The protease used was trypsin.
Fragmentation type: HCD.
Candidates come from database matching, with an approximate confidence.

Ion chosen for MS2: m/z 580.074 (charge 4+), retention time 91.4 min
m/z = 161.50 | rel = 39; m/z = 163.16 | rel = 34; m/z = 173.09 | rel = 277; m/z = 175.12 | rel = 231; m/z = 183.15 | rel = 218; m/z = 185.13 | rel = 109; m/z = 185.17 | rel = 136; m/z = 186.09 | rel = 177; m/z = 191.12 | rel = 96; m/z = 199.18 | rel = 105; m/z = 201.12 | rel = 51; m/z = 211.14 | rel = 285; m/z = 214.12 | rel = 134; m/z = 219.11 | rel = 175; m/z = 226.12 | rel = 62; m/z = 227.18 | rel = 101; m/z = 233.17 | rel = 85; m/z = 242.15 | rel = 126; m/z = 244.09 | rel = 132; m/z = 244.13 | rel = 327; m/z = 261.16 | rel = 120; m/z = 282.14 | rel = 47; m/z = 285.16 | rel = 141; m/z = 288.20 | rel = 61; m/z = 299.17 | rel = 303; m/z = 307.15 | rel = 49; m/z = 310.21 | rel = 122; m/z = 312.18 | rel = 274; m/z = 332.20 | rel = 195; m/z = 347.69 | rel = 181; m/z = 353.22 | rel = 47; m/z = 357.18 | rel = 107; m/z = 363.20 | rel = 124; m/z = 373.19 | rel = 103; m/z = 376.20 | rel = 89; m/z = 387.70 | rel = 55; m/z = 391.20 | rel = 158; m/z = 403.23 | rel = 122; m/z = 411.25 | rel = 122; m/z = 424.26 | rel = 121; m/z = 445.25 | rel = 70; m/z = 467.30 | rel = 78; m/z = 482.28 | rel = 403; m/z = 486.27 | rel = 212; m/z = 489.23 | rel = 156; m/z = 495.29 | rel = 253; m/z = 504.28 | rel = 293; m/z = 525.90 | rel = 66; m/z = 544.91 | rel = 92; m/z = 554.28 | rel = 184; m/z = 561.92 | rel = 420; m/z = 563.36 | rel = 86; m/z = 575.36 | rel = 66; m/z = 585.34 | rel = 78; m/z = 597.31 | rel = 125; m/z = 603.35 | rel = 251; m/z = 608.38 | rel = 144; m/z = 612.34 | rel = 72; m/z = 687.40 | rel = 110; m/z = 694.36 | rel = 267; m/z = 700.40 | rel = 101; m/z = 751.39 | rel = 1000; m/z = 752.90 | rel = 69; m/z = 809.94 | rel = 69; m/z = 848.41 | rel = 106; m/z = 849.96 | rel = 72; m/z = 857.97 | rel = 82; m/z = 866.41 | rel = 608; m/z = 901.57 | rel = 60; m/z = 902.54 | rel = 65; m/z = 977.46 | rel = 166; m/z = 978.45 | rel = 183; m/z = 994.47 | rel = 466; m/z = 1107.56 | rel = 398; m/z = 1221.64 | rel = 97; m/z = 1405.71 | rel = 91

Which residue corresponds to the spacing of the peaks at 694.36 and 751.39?
Taking the difference yields 57.03, in agreement with glycine (G), residue mass 57.02.

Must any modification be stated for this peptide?
None.

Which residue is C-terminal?
Arginine, R.

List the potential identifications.
1. TAAFLVPLVNAILQDGPDAVHR, probability 0.99

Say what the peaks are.
175.12 [y(1)]; 312.18 [y(2)]; 411.25 [y(3)]; 482.28 [y(4)]; 597.31 [y(5)]; 694.36 [y(6)]; 347.69 [y(6)++]; 751.39 [y(7)]; 376.20 [y(7)++]; 866.41 [y(8)]; 994.47 [y(9)]; 1107.56 [y(10)]; 554.28 [y(10)++]; 752.90 [y(14)++]; 857.97 [y(16)++]; 173.09 [b(2)]; 244.13 [b(3)]; 391.20 [b(4)]; 504.28 [b(5)]; 603.35 [b(6)]; 700.40 [b(7)]; 848.41 [y(8)-H2O]; 489.23 [y(9)-NH3++]; 226.12 [b(3)-H2O]; 373.19 [b(4)-H2O]; 486.27 [b(5)-H2O]; 585.34 [b(6)-H2O]; 363.20 [a(4)]; 575.36 [a(6)]; 183.15 [internal PL-CO]; 185.13 [internal AI]; 186.09 [internal NA]; 191.12 [internal AF-CO]; 199.18 [internal IL-CO]; 211.14 [internal PL]; 214.12 [internal VN]; 219.11 [internal AF]; 227.18 [internal IL]; 233.17 [internal FL-CO]; 242.15 [internal LQ]; 244.09 [internal QD]; 261.16 [internal FL]; 285.16 [internal VNA]; 299.17 [internal NAI]; 310.21 [internal LVP]; 332.20 [internal AFL]; 357.18 [internal LQD]; 403.23 [internal AAFL]; 424.26 [internal PLVN]; 495.29 [internal PLVNA]; 608.38 [internal PLVNAI]

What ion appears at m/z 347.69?
Peak at m/z 347.69, assigned y(6)++: the last 6 residues (PDAVHR), charge 2+.

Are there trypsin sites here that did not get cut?
Missed sites: 0.